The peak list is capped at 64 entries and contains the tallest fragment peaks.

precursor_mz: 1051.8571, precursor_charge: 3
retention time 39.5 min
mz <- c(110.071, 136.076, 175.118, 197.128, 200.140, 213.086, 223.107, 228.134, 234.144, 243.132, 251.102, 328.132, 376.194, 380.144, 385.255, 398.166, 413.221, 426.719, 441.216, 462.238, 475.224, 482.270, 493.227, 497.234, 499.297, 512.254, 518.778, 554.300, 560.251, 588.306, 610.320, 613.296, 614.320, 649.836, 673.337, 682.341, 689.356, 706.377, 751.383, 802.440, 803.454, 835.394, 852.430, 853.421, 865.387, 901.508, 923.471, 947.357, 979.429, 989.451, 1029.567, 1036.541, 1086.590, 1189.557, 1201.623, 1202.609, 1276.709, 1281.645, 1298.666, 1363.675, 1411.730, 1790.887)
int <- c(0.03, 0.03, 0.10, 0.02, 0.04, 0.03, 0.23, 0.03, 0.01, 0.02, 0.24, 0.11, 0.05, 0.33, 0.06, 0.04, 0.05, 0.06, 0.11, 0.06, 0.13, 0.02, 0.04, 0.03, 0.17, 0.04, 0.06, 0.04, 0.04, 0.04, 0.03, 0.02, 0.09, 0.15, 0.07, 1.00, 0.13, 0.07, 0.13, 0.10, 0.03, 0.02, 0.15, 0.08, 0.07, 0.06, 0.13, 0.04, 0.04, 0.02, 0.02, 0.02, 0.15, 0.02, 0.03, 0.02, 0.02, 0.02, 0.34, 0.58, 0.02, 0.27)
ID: [+42.0106]-EMATVASSSSLEKSYELPDGQVITIGNER, very likely, 90%
Elemental formula: C133H217N35O51S; Precursor mass error: +9.9 ppm; Explained intensity: 37%; Organism: Homo sapiens; Precursor neutral mass: 3152.549 Da; Stretches of unproven order: E1-K13, Y15-E16, G26-E28
Identified fragments: 1298.666 = y12, 380.144 = int SYE, 1790.887 = y16, 1086.590 = y10, 852.430 = y15^2+, 649.836 = y12^2+, 475.224 = y4, 689.356 = y6, 802.440 = y7, 175.118 = y1, 706.377 = y13^2+, 901.508 = y8, 493.227 = int SYEL, 588.306 = y5, 398.166 = int PDGQ, 1201.623 = y11, 497.234 = int PDGQV, 610.320 = int PDGQVI, 136.076 = imm Y, 1281.645 = y12-17, 1202.609 = y22-18^2+, 1029.567 = y9

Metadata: Sampled organism(s): Homo sapiens. Experimental condition: run type: fraction series; strain: MHCC97H; material: cells; health: hepatocellular carcinoma; method: Q Exactive, data-dependent LC-MS/MS. Precursors were fragmented using HCD.